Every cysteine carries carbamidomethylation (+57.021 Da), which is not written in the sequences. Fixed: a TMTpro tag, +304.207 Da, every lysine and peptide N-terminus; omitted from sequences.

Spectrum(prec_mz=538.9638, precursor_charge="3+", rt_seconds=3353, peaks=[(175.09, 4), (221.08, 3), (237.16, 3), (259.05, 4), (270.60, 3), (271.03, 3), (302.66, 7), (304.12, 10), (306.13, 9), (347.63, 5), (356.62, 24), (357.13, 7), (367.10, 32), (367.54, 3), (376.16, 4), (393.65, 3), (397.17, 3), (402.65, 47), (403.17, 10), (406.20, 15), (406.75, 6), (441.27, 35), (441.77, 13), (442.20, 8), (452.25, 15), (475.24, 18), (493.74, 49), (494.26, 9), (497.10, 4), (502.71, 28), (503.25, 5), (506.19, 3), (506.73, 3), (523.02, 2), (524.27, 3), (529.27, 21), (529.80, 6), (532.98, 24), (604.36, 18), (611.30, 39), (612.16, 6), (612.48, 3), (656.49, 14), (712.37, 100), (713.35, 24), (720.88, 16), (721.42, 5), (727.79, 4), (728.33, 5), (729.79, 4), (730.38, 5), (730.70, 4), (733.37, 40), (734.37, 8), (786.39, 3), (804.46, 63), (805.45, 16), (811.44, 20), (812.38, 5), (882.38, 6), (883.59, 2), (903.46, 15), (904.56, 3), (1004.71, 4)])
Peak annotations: 175.09 -> y1+, 304.12 -> y2+, 441.27 -> y3+, 221.08 -> y3++, 270.60 -> y4++, 611.30 -> y5+, 306.13 -> y5++, 712.37 -> y6+, 356.62 -> y6++, 811.44 -> y7+, 406.20 -> y7++, 882.38 -> y8+, 441.77 -> y8++, 506.19 -> y9++, 376.16 -> b1+, 475.24 -> b2+, 604.36 -> b3+, 733.37 -> b4+, 804.46 -> b5+, 903.46 -> b6+, 452.25 -> b6++, 502.71 -> b7++, 656.49 -> b10++, 720.88 -> b11++, 786.39 -> b5-H2O+, 493.74 -> b7-H2O++, 529.27 -> b8-H2O++, 532.98 -> parent-H2O+++, 612.16 -> y5+ 13C, 713.35 -> y6+ 13C, 734.37 -> b4+ 13C, 805.45 -> b5+ 13C, 812.38 -> y7+ 13C, 904.56 -> b6+ 13C
Sequences that fit:
  AVEEAVTAVHER [99%]
Modified residues: only the fixed ones | Error: -0.1 ppm | Cleavages seen: 11 of 11 | From protein: non-specific serine/threonine protein kinase (KY5_2389c, A0A291Q7F2) | Protein's organism: Streptomyces formicae | Neutral mass: 1613.870 Da

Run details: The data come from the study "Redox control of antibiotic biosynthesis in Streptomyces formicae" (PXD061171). The sample is from Streptomyces formicae. Recorded for this sample: material: whole-cell biomass; medium: SFM agar; time: 5 days growth. The protease used was trypsin. The mass spectrometer used was Orbitrap Eclipse, with CID as the fragmentation method. Fragment tolerance: 0.5 m/z.